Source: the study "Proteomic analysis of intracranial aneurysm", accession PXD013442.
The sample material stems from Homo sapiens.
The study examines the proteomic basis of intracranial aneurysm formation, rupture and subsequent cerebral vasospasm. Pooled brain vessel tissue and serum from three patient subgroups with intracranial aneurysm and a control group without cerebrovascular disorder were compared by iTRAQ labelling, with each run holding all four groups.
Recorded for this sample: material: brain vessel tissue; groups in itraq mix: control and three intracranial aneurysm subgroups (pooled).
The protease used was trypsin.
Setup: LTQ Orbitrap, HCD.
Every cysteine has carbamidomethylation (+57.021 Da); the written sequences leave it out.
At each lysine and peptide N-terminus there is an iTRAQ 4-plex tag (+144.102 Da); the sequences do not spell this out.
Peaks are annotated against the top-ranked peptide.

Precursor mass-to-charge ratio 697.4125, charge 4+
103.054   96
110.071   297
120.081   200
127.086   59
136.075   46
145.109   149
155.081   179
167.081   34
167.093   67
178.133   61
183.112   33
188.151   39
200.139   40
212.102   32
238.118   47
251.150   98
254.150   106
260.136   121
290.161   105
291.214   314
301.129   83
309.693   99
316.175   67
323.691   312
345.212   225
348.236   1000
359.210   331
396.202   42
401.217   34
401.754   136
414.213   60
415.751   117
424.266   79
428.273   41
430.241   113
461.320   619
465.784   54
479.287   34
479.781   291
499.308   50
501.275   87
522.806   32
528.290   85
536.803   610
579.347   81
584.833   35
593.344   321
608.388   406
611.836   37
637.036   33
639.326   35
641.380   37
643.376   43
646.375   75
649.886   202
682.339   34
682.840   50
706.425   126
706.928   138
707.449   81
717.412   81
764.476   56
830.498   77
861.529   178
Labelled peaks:
y1	291.214
y2	348.236
y3	461.320
y4	608.388
y5	707.449
y6	764.476
y7	861.529
b1	260.136
b3	646.375
b3^2+	323.691
b4	717.412
b4^2+	359.210
b5	830.498
b5^2+	415.751
b6^2+	479.781
b7^2+	536.803
b8^2+	593.344
b9^2+	649.886
b10^2+	706.425
b7-17^2+	528.290
b8-17^2+	584.833
internal PG-28	127.086
internal PG	155.081
internal HL	251.150
internal PGV	254.150
internal YH	301.129
internal PGVF	401.217
internal LYH	414.213
immonium H	110.071
immonium F	120.081
immonium Y	136.075
whole tag	145.109
b10^2+ isotope	706.928
Leading candidate: DKNALQNIILYHLTPGVFIGK
How sure: secure
Chemical formula: C122[13C]9H212N31[15N]3O32; Monoisotopic mass: 2785.6220 Da; Backbone bonds with an ion: 16 of 20; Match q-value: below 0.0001; Protein's organism: Homo sapiens; Residues the ladder does not order: K2-N3, Y11-T14